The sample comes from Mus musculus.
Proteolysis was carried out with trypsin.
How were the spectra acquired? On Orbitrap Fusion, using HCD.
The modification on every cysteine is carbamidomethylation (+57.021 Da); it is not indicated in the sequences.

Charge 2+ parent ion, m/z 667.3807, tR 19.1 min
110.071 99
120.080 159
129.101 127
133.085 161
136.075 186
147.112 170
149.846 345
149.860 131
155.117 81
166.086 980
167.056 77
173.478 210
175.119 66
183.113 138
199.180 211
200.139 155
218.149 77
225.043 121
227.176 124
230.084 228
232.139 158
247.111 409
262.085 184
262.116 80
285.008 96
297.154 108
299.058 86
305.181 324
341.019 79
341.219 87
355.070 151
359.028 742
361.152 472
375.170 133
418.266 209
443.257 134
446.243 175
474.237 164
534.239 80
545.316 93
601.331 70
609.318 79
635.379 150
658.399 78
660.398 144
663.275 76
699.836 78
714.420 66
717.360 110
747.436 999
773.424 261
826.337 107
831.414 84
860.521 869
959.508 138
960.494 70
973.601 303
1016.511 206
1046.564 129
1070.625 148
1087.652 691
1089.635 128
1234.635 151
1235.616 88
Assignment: VM(ox)NLISK(gg)LSAK
Match confidence: 0.99
Runners-up: none
Modified residues: oxidation on M2 and a diglycine remnant of ubiquitin on K7; Monoisotopic mass: 1332.7435 Da; Error: +2.5 ppm; Share of listed intensity explained: 47%; Protein match: Hsc70-interacting protein (St13, Q99L47); Protein's organism: Mus musculus; Observed mass: 1332.747 Da
Labelled peaks:
747.436: y6
860.521: y7
1087.652: y9
361.152: b3
247.111: b2
305.181: y3
973.601: y8
418.266: y4
446.243: a4
147.112: y1
474.237: b4
200.139: y2-H2O
635.379: precursor-CH4SO++
1070.625: y9-NH3
660.398: y5
183.113: b2-CH4SO
443.257: int(ISK(gg))
375.170: int(M(ox)NL)
129.101: y1-H2O
297.154: b3-CH4SO
341.219: int(NLI)
218.149: y2